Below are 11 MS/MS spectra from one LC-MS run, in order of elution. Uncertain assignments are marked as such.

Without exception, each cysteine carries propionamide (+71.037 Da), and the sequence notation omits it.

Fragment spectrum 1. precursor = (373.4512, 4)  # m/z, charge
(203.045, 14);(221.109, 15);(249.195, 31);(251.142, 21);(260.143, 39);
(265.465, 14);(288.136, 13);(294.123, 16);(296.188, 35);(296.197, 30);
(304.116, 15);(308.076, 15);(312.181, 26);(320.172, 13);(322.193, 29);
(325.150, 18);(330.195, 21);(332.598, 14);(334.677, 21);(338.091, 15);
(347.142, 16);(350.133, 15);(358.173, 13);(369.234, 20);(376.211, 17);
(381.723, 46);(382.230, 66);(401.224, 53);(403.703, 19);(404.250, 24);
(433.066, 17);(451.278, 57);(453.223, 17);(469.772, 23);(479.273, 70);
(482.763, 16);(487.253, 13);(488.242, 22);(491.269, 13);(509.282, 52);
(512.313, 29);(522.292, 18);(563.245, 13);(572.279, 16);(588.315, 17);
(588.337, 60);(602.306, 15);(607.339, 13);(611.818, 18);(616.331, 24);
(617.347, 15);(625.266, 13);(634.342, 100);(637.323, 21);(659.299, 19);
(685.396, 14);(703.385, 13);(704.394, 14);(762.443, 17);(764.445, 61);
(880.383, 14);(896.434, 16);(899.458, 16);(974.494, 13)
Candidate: ICLVNDPRPQHK
Confidence in the match: good
Assigned peaks:
(203.045, 14) none;(221.109, 15) none;(249.195, 31) none;(251.142, 21) none;(260.143, 39) a2;
(265.465, 14) none;(288.136, 13) b2;(294.123, 16) none;(296.188, 35) none;(296.197, 30) none;
(304.116, 15) none;(308.076, 15) none;(312.181, 26) none;(320.172, 13) none;(322.193, 29) none;
(325.150, 18) none;(330.195, 21) none;(332.598, 14) none;(334.677, 21) none;(338.091, 15) none;
(347.142, 16) none;(350.133, 15) none;(358.173, 13) none;(369.234, 20) none;(376.211, 17) none;
(381.723, 46) y6++;(382.230, 66) none;(401.224, 53) b3;(403.703, 19) none;(404.250, 24) none;
(433.066, 17) none;(451.278, 57) none;(453.223, 17) none;(469.772, 23) none;(479.273, 70) none;
(482.763, 16) b8-H2O++;(487.253, 13) y8-H2O++;(488.242, 22) none;(491.269, 13) none;(509.282, 52) y4;
(512.313, 29) none;(522.292, 18) none;(563.245, 13) none;(572.279, 16) none;(588.315, 17) none;
(588.337, 60) none;(602.306, 15) none;(607.339, 13) none;(611.818, 18) none;(616.331, 24) none;
(617.347, 15) none;(625.266, 13) none;(634.342, 100) none;(637.323, 21) none;(659.299, 19) none;
(685.396, 14) none;(703.385, 13) none;(704.394, 14) none;(762.443, 17) y6;(764.445, 61) none;
(880.383, 14) none;(896.434, 16) none;(899.458, 16) none;(974.494, 13) y8-NH3

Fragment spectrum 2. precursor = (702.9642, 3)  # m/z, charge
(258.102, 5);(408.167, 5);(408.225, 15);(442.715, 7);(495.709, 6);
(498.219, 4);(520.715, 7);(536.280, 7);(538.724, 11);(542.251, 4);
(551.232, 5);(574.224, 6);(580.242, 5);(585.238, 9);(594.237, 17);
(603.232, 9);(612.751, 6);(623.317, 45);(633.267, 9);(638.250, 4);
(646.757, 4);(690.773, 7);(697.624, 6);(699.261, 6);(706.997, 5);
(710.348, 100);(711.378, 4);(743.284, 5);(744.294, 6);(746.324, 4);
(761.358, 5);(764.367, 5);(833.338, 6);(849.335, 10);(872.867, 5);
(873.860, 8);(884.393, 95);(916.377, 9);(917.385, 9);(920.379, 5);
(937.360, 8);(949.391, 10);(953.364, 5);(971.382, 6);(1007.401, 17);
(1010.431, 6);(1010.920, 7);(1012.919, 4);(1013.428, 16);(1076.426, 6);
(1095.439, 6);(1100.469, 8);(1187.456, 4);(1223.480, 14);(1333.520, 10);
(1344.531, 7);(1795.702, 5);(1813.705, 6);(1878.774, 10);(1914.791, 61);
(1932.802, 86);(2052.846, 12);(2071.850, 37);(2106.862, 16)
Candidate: SSTSSDHFSASECSSQGGFK
Confidence in the match: firm
Assigned peaks:
(258.102, 5) none;(408.167, 5) none;(408.225, 15) y4;(442.715, 7) none;(495.709, 6) none;
(498.219, 4) y9-H2O++;(520.715, 7) none;(536.280, 7) y5;(538.724, 11) b11-H2O++;(542.251, 4) none;
(551.232, 5) none;(574.224, 6) none;(580.242, 5) none;(585.238, 9) none;(594.237, 17) none;
(603.232, 9) b12-H2O++;(612.751, 6) none;(623.317, 45) y6;(633.267, 9) none;(638.250, 4) none;
(646.757, 4) none;(690.773, 7) none;(697.624, 6) none;(699.261, 6) b13++;(706.997, 5) none;
(710.348, 100) y7;(711.378, 4) none;(743.284, 5) none;(744.294, 6) none;(746.324, 4) none;
(761.358, 5) none;(764.367, 5) none;(833.338, 6) none;(849.335, 10) b8;(872.867, 5) y16++;
(873.860, 8) none;(884.393, 95) y8;(916.377, 9) y17++;(917.385, 9) none;(920.379, 5) none;
(937.360, 8) none;(949.391, 10) none;(953.364, 5) none;(971.382, 6) none;(1007.401, 17) b10;
(1010.431, 6) y19++;(1010.920, 7) none;(1012.919, 4) none;(1013.428, 16) y9;(1076.426, 6) b11-H2O;
(1095.439, 6) none;(1100.469, 8) y10;(1187.456, 4) none;(1223.480, 14) b12;(1333.520, 10) none;
(1344.531, 7) none;(1795.702, 5) b18-H2O;(1813.705, 6) b18;(1878.774, 10) none;(1914.791, 61) y18-H2O;
(1932.802, 86) y18;(2052.846, 12) none;(2071.850, 37) none;(2106.862, 16) prec

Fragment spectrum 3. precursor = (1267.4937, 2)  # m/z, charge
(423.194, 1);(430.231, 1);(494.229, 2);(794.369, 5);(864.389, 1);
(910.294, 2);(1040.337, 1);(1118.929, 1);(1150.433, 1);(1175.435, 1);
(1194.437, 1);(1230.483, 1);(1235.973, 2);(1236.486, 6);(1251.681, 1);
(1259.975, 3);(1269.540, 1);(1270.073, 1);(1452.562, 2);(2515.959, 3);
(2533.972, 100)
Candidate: NADMSEDM(ox)QQDAVDCATQAM(ox)EK
Confidence in the match: speculative
Also possible: NADM(ox)SEDMQQDAVDCATQAM(ox)EK (speculative)
Assigned peaks (top candidate):
(423.194, 1) y3;(430.231, 1) y4-CH4SO;(494.229, 2) y4;(794.369, 5) y7;(864.389, 1) none;
(910.294, 2) b8;(1040.337, 1) none;(1118.929, 1) none;(1150.433, 1) none;(1175.435, 1) none;
(1194.437, 1) none;(1230.483, 1) none;(1235.973, 2) none;(1236.486, 6) none;(1251.681, 1) none;
(1259.975, 3) none;(1269.540, 1) none;(1270.073, 1) none;(1452.562, 2) none;(2515.959, 3) none;
(2533.972, 100) prec

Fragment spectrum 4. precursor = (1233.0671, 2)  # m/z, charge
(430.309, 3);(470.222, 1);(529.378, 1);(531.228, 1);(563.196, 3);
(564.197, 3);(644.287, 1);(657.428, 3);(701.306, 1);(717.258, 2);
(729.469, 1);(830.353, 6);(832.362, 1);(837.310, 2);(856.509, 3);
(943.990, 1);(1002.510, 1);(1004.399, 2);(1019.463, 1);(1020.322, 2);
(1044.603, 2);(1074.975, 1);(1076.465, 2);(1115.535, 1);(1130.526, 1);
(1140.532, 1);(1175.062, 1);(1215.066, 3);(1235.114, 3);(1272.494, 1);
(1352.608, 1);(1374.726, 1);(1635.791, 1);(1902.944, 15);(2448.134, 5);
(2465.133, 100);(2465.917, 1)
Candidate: TSGSDDPGICSNTDSTQAQVLLGK
Confidence in the match: good
Assigned peaks:
(430.309, 3) y4;(470.222, 1) none;(529.378, 1) y5;(531.228, 1) none;(563.196, 3) b6;
(564.197, 3) none;(644.287, 1) none;(657.428, 3) y6;(701.306, 1) none;(717.258, 2) b8;
(729.469, 1) none;(830.353, 6) b9;(832.362, 1) none;(837.310, 2) none;(856.509, 3) y8;
(943.990, 1) none;(1002.510, 1) none;(1004.399, 2) b10;(1019.463, 1) none;(1020.322, 2) none;
(1044.603, 2) y10;(1074.975, 1) none;(1076.465, 2) none;(1115.535, 1) none;(1130.526, 1) y22-NH3++;
(1140.532, 1) none;(1175.062, 1) none;(1215.066, 3) none;(1235.114, 3) none;(1272.494, 1) none;
(1352.608, 1) none;(1374.726, 1) y13;(1635.791, 1) y15;(1902.944, 15) y18;(2448.134, 5) none;
(2465.133, 100) prec;(2465.917, 1) none

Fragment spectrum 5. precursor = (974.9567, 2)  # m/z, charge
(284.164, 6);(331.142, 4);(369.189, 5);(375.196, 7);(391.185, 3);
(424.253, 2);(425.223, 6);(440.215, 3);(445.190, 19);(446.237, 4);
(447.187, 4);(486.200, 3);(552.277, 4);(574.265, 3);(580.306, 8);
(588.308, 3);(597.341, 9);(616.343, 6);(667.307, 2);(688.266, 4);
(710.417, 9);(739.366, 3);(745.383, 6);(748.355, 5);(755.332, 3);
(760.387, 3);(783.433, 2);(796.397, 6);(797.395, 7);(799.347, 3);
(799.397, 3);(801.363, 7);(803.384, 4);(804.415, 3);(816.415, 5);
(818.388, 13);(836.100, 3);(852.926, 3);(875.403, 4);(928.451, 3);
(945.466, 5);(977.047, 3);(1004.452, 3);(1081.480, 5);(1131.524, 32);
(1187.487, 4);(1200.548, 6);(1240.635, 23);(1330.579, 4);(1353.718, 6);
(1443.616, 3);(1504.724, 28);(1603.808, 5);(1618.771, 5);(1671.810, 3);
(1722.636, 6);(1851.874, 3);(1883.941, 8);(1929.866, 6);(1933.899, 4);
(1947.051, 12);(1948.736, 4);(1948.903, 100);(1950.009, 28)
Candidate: MAGANPYLGEEAEGLAAER
Confidence in the match: firm
Assigned peaks:
(284.164, 6) none;(331.142, 4) b4;(369.189, 5) none;(375.196, 7) y3;(391.185, 3) none;
(424.253, 2) none;(425.223, 6) none;(440.215, 3) none;(445.190, 19) b5;(446.237, 4) y4;
(447.187, 4) none;(486.200, 3) none;(552.277, 4) none;(574.265, 3) none;(580.306, 8) none;
(588.308, 3) none;(597.341, 9) none;(616.343, 6) y6;(667.307, 2) none;(688.266, 4) b7-NH3;
(710.417, 9) none;(739.366, 3) none;(745.383, 6) y7;(748.355, 5) none;(755.332, 3) none;
(760.387, 3) none;(783.433, 2) none;(796.397, 6) none;(797.395, 7) none;(799.347, 3) none;
(799.397, 3) y8-NH3;(801.363, 7) b8-NH3;(803.384, 4) none;(804.415, 3) none;(816.415, 5) y8;
(818.388, 13) b8;(836.100, 3) none;(852.926, 3) none;(875.403, 4) b9;(928.451, 3) y9-NH3;
(945.466, 5) y9;(977.047, 3) none;(1004.452, 3) b10;(1081.480, 5) none;(1131.524, 32) y11;
(1187.487, 4) b12-NH3;(1200.548, 6) none;(1240.635, 23) none;(1330.579, 4) none;(1353.718, 6) none;
(1443.616, 3) none;(1504.724, 28) y14;(1603.808, 5) none;(1618.771, 5) y15;(1671.810, 3) y16-H2O;
(1722.636, 6) none;(1851.874, 3) none;(1883.941, 8) none;(1929.866, 6) none;(1933.899, 4) none;
(1947.051, 12) none;(1948.736, 4) none;(1948.903, 100) prec;(1950.009, 28) none

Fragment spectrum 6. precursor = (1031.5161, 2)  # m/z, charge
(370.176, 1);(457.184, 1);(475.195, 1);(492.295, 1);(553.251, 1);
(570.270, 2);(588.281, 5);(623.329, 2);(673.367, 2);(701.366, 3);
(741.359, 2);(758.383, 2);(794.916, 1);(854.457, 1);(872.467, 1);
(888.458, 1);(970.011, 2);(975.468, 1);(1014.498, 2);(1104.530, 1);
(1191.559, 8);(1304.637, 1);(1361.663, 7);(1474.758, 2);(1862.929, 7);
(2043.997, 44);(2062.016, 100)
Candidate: QACTLLGISESHQMGIFR
Confidence in the match: firm
Assigned peaks:
(370.176, 1) none;(457.184, 1) b4-H2O;(475.195, 1) b4;(492.295, 1) y4;(553.251, 1) none;
(570.270, 2) b5-H2O;(588.281, 5) b5;(623.329, 2) y5;(673.367, 2) a6;(701.366, 3) b6;
(741.359, 2) b7-NH3;(758.383, 2) b7;(794.916, 1) none;(854.457, 1) b8-NH3;(872.467, 1) none;
(888.458, 1) y7;(970.011, 2) none;(975.468, 1) y8;(1014.498, 2) none;(1104.530, 1) y9;
(1191.559, 8) y10;(1304.637, 1) y11;(1361.663, 7) y12;(1474.758, 2) y13;(1862.929, 7) y16;
(2043.997, 44) none;(2062.016, 100) prec

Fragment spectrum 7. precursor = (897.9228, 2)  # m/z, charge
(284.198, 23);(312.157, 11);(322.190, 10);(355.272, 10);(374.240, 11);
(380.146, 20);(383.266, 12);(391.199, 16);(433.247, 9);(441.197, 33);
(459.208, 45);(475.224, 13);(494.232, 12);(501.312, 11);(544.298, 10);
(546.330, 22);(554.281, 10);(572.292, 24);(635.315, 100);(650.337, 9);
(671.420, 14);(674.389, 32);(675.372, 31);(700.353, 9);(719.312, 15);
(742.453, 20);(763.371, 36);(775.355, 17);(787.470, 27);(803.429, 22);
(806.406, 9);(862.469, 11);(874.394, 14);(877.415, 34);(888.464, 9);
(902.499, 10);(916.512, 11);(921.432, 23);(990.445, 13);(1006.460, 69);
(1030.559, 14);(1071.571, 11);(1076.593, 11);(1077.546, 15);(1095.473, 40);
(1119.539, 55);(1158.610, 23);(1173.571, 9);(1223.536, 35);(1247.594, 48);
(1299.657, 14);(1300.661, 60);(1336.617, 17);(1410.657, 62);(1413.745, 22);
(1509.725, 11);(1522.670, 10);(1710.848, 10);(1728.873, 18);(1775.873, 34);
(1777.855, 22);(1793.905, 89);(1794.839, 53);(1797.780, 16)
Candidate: DLTEIQCDMSDVNLK
Confidence in the match: firm
Assigned peaks:
(284.198, 23) none;(312.157, 11) b3-H2O;(322.190, 10) none;(355.272, 10) none;(374.240, 11) y3;
(380.146, 20) none;(383.266, 12) none;(391.199, 16) none;(433.247, 9) none;(441.197, 33) b4-H2O;
(459.208, 45) b4;(475.224, 13) none;(494.232, 12) none;(501.312, 11) none;(544.298, 10) a5;
(546.330, 22) none;(554.281, 10) b5-H2O;(572.292, 24) b5;(635.315, 100) none;(650.337, 9) none;
(671.420, 14) none;(674.389, 32) none;(675.372, 31) y6;(700.353, 9) b6;(719.312, 15) none;
(742.453, 20) none;(763.371, 36) none;(775.355, 17) none;(787.470, 27) none;(803.429, 22) none;
(806.406, 9) y7;(862.469, 11) none;(874.394, 14) b7;(877.415, 34) none;(888.464, 9) none;
(902.499, 10) none;(916.512, 11) none;(921.432, 23) y8;(990.445, 13) none;(1006.460, 69) none;
(1030.559, 14) none;(1071.571, 11) none;(1076.593, 11) none;(1077.546, 15) none;(1095.473, 40) y9;
(1119.539, 55) none;(1158.610, 23) none;(1173.571, 9) none;(1223.536, 35) y10;(1247.594, 48) none;
(1299.657, 14) none;(1300.661, 60) none;(1336.617, 17) y11;(1410.657, 62) none;(1413.745, 22) none;
(1509.725, 11) none;(1522.670, 10) none;(1710.848, 10) none;(1728.873, 18) none;(1775.873, 34) none;
(1777.855, 22) none;(1793.905, 89) none;(1794.839, 53) none;(1797.780, 16) none
Likely co-fragmented peptide: GLIVYQLENQPSEFR (2+), giving b3 (284.198) | b4 (383.266) | b5 (546.330) | y5 (635.315) | b6 (674.389) | y6 (763.371) | b7 (787.470) | y7 (877.415) | b8 (916.512) | y8 (1006.460) | b9 (1030.559) | y9 (1119.539) | b10 (1158.610) | y10 (1247.594) | y11 (1410.657) | y12 (1509.725)

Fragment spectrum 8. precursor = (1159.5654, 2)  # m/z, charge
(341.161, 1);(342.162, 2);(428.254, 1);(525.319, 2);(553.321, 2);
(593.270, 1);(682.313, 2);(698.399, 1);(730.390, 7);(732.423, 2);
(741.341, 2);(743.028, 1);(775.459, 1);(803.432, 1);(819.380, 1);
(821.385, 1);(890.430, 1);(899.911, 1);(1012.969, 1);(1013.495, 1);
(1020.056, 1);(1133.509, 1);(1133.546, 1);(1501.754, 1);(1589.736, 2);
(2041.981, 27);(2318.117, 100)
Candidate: LYPWGIVEVENQAHCDFVK
Confidence in the match: good
Assigned peaks:
(341.161, 1) internal PWG;(342.162, 2) none;(428.254, 1) none;(525.319, 2) none;(553.321, 2) none;
(593.270, 1) none;(682.313, 2) y5;(698.399, 1) none;(730.390, 7) b6;(732.423, 2) none;
(741.341, 2) none;(743.028, 1) none;(775.459, 1) none;(803.432, 1) none;(819.380, 1) y6;
(821.385, 1) none;(890.430, 1) y7;(899.911, 1) none;(1012.969, 1) y17-NH3++;(1013.495, 1) none;
(1020.056, 1) none;(1133.509, 1) none;(1133.546, 1) none;(1501.754, 1) none;(1589.736, 2) none;
(2041.981, 27) y17;(2318.117, 100) prec

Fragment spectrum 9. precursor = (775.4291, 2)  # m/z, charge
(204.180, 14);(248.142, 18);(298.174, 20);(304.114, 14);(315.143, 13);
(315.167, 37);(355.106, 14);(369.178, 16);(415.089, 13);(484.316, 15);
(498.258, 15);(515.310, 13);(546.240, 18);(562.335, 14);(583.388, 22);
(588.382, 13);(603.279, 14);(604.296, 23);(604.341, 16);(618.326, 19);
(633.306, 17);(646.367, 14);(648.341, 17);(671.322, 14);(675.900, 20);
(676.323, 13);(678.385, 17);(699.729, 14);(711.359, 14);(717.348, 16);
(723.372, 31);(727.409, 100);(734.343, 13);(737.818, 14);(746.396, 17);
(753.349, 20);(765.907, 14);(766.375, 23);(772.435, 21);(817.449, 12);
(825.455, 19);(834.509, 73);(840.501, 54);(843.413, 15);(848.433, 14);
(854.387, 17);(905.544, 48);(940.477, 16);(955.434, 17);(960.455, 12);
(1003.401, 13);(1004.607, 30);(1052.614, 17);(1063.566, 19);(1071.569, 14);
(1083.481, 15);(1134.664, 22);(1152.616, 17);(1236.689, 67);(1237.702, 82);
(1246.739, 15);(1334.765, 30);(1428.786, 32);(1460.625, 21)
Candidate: SESLEVAFVTQLVK
Confidence in the match: good
Assigned peaks:
(204.180, 14) none;(248.142, 18) none;(298.174, 20) none;(304.114, 14) b3;(315.143, 13) none;
(315.167, 37) none;(355.106, 14) none;(369.178, 16) none;(415.089, 13) none;(484.316, 15) none;
(498.258, 15) none;(515.310, 13) none;(546.240, 18) b5;(562.335, 14) none;(583.388, 22) none;
(588.382, 13) none;(603.279, 14) none;(604.296, 23) none;(604.341, 16) none;(618.326, 19) none;
(633.306, 17) none;(646.367, 14) none;(648.341, 17) none;(671.322, 14) none;(675.900, 20) none;
(676.323, 13) none;(678.385, 17) none;(699.729, 14) none;(711.359, 14) none;(717.348, 16) none;
(723.372, 31) none;(727.409, 100) none;(734.343, 13) none;(737.818, 14) none;(746.396, 17) none;
(753.349, 20) none;(765.907, 14) none;(766.375, 23) none;(772.435, 21) none;(817.449, 12) none;
(825.455, 19) none;(834.509, 73) y7;(840.501, 54) none;(843.413, 15) none;(848.433, 14) none;
(854.387, 17) none;(905.544, 48) y8;(940.477, 16) none;(955.434, 17) none;(960.455, 12) none;
(1003.401, 13) none;(1004.607, 30) y9;(1052.614, 17) none;(1063.566, 19) none;(1071.569, 14) none;
(1083.481, 15) none;(1134.664, 22) none;(1152.616, 17) none;(1236.689, 67) none;(1237.702, 82) none;
(1246.739, 15) y11;(1334.765, 30) none;(1428.786, 32) none;(1460.625, 21) none

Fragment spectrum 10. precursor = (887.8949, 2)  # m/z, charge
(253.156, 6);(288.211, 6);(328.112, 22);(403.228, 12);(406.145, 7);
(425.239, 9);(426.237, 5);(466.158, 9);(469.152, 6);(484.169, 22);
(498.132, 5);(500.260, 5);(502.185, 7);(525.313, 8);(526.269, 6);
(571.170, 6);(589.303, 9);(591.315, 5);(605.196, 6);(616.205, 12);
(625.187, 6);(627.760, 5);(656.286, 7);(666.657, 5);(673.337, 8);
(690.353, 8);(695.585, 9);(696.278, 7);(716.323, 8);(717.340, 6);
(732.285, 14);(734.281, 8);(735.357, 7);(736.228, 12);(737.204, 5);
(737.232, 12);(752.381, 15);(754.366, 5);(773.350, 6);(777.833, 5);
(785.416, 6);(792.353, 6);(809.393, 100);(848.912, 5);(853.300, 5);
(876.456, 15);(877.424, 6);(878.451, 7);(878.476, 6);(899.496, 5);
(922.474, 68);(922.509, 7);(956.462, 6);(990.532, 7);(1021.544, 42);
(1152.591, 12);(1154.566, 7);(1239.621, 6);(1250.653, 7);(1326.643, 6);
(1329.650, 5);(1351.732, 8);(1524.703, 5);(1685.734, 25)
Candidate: (ac)-SCESSM(ox)VLGYWDIR
Confidence in the match: good
Assigned peaks:
(253.156, 6) none;(288.211, 6) none;(328.112, 22) none;(403.228, 12) y3;(406.145, 7) none;
(425.239, 9) none;(426.237, 5) none;(466.158, 9) none;(469.152, 6) none;(484.169, 22) none;
(498.132, 5) none;(500.260, 5) none;(502.185, 7) none;(525.313, 8) none;(526.269, 6) none;
(571.170, 6) none;(589.303, 9) y4;(591.315, 5) none;(605.196, 6) none;(616.205, 12) none;
(625.187, 6) none;(627.760, 5) none;(656.286, 7) none;(666.657, 5) none;(673.337, 8) none;
(690.353, 8) none;(695.585, 9) none;(696.278, 7) none;(716.323, 8) none;(717.340, 6) none;
(732.285, 14) none;(734.281, 8) none;(735.357, 7) none;(736.228, 12) b6-H2O;(737.204, 5) none;
(737.232, 12) none;(752.381, 15) y5;(754.366, 5) none;(773.350, 6) none;(777.833, 5) none;
(785.416, 6) none;(792.353, 6) y6-NH3;(809.393, 100) y6;(848.912, 5) none;(853.300, 5) b7;
(876.456, 15) none;(877.424, 6) none;(878.451, 7) none;(878.476, 6) none;(899.496, 5) none;
(922.474, 68) y7;(922.509, 7) none;(956.462, 6) none;(990.532, 7) none;(1021.544, 42) y8;
(1152.591, 12) none;(1154.566, 7) none;(1239.621, 6) none;(1250.653, 7) none;(1326.643, 6) none;
(1329.650, 5) none;(1351.732, 8) none;(1524.703, 5) none;(1685.734, 25) none

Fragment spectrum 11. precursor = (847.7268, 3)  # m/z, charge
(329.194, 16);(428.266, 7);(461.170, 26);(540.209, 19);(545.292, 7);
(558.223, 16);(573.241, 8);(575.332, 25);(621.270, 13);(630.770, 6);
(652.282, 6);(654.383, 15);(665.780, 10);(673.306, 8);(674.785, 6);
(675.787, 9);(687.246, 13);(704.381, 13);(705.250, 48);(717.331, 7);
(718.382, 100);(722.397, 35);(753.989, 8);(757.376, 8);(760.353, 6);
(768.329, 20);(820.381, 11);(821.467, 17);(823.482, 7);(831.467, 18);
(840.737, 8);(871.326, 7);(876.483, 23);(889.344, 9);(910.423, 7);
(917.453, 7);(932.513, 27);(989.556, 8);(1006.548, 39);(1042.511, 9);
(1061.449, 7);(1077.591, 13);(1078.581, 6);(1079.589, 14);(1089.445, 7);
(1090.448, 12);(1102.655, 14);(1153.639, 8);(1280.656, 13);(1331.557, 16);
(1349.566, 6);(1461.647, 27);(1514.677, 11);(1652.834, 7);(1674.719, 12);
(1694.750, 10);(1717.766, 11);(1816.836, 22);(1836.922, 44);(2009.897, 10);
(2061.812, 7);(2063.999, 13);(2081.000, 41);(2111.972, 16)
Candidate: (pyro)-QFDSPM(ox)PSPFQGGSFTLPLDVM(ox)K
Confidence in the match: good
Assigned peaks:
(329.194, 16) none;(428.266, 7) none;(461.170, 26) b4;(540.209, 19) b5-H2O;(545.292, 7) none;
(558.223, 16) b5;(573.241, 8) none;(575.332, 25) none;(621.270, 13) none;(630.770, 6) none;
(652.282, 6) none;(654.383, 15) y6-CH4SO;(665.780, 10) none;(673.306, 8) internal PM(ox)PSPF;(674.785, 6) none;
(675.787, 9) none;(687.246, 13) b6-H2O;(704.381, 13) none;(705.250, 48) b6;(717.331, 7) none;
(718.382, 100) y6;(722.397, 35) none;(753.989, 8) none;(757.376, 8) none;(760.353, 6) none;
(768.329, 20) none;(820.381, 11) none;(821.467, 17) none;(823.482, 7) none;(831.467, 18) y7;
(840.737, 8) none;(871.326, 7) b8-H2O;(876.483, 23) none;(889.344, 9) b8;(910.423, 7) none;
(917.453, 7) none;(932.513, 27) y8;(989.556, 8) none;(1006.548, 39) none;(1042.511, 9) none;
(1061.449, 7) none;(1077.591, 13) none;(1078.581, 6) none;(1079.589, 14) y9;(1089.445, 7) none;
(1090.448, 12) none;(1102.655, 14) none;(1153.639, 8) none;(1280.656, 13) y12;(1331.557, 16) none;
(1349.566, 6) none;(1461.647, 27) none;(1514.677, 11) none;(1652.834, 7) y15;(1674.719, 12) none;
(1694.750, 10) none;(1717.766, 11) none;(1816.836, 22) none;(1836.922, 44) y17;(2009.897, 10) none;
(2061.812, 7) none;(2063.999, 13) y19-NH3;(2081.000, 41) y19;(2111.972, 16) none

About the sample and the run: Sample source (organism): Homo sapiens. Experimental condition: material: cerebral cortex; clinical group: chronic traumatic encephalopathy; extract: sarkosyl-insoluble fraction. Proteins were cut into peptides with trypsin. Measurements were performed with timsTOF Pro as the instrument.